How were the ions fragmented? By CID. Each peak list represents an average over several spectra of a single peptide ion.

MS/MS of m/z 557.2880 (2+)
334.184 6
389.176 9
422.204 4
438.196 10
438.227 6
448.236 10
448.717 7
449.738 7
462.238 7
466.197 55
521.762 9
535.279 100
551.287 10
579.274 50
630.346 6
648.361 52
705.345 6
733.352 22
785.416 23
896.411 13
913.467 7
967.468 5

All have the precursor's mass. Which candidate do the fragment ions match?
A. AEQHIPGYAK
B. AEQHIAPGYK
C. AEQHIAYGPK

Candidate A. Matching b and y ions: 10 for A, 8 for B and 8 for C.

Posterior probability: 0.99
Identified fragments: 389.176 (PGYA internal); 438.196 (a4); 438.227 (y4); 466.197 (b4); 521.762 (y9 2+); 535.279 (y5); 551.287 (a5); 579.274 (b5); 648.361 (y6); 733.352 (b7); 785.416 (y7); 896.411 (b8); 913.467 (y8)